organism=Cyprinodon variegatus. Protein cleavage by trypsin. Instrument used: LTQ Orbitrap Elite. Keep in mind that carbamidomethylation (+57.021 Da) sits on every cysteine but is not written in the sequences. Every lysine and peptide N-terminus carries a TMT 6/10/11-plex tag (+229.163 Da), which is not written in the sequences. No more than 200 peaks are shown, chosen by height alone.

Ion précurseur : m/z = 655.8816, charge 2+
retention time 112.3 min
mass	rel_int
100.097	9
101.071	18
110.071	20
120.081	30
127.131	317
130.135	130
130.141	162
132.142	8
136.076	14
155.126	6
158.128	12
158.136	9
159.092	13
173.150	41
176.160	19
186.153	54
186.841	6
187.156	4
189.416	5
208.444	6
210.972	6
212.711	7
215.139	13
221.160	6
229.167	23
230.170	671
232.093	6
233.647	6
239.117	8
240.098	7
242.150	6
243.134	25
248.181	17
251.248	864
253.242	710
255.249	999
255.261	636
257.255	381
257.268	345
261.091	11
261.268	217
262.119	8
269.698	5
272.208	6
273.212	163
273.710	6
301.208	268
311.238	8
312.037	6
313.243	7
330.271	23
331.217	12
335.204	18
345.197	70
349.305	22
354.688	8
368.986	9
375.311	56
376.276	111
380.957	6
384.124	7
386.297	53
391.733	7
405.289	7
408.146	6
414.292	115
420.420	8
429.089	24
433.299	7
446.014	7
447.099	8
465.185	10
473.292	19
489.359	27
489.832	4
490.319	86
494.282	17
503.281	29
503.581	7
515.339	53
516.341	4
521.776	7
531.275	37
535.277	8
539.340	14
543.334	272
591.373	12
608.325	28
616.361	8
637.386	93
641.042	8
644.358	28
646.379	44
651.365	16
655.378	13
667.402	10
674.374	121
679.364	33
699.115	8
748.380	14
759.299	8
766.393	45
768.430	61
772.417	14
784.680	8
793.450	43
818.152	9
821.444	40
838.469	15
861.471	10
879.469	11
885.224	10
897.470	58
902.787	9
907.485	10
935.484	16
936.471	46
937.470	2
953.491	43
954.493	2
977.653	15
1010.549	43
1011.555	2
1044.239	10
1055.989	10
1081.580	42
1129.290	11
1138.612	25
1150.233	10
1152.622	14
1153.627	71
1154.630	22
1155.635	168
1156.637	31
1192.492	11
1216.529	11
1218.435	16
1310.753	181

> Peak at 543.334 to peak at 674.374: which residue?
Observed difference: 131.040. Matching residue: methionine (M). Residue mass: 131.040.

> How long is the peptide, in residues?
Length: 7 residues.

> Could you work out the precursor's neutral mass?
By the relation M = (m/z − 1.00728) × 2, M is 1309.749 Da.

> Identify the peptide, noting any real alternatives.
AIEMFNK
Match probability: 99%

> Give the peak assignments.
m/z 376.276: y1
m/z 490.319: y2
m/z 637.386: y3
m/z 768.430: y4
m/z 897.470: y5
m/z 1010.549: y6
m/z 301.208: b1
m/z 414.292: b2
m/z 543.334: b3
m/z 674.374: b4
m/z 821.444: b5
m/z 935.484: b6
m/z 473.292: y2-NH3
m/z 273.212: a1
m/z 386.297: a2
m/z 515.339: a3
m/z 646.379: a4
m/z 793.450: a5
m/z 907.485: a6
m/z 1310.753: precursor
m/z 120.081: imm(F)
m/z 230.170: whole tag
m/z 127.131: reporter ion
m/z 130.135: reporter ion
m/z 130.141: reporter ion
m/z 516.341: a3 isotope
m/z 1011.555: y6 isotope